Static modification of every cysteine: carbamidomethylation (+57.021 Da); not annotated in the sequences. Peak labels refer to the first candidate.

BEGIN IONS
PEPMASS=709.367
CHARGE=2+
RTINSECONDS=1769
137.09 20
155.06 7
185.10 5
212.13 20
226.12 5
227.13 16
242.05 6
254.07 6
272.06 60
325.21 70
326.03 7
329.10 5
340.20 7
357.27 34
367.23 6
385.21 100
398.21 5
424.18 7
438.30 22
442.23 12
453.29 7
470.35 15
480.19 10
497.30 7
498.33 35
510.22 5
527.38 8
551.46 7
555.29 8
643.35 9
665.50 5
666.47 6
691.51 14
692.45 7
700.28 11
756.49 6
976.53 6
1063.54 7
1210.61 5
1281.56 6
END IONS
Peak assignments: y1-H2O at 137.09, y1 at 155.06, y2 at 242.05, b4-H2O at 424.18, b4 at 442.23, y9-H2O++ or y9-NH3++ at 480.19, y6 at 643.35, p-H2O++ at 700.28, y7 at 756.49, y9 at 976.53, y10 at 1063.54, y11 at 1210.61, y12 at 1281.56
Assignment: K(+8)AFSGYLGTDQSK(+8)
Assignment confidence: highly likely
Modifications: a heavy SILAC label on K1 and a heavy SILAC label on K13; Explained intensity: 19%; Cleavages seen: 8 of 12; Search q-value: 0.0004; Protein match: S-formylglutathione hydrolase (ESD, P10768); Position in protein: 186-198; Species: Homo sapiens; Order not fixed by the main ion series: G5-Y6, G8-Q11

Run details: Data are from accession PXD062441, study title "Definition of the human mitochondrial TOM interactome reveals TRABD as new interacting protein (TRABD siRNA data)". Origin (species): Homo sapiens. Protease for the digest: trypsin. The peptide ions were fragmented by HCD; the mass spectrometer was Orbitrap Ascend. Fragment tolerance: 0.5 m/z.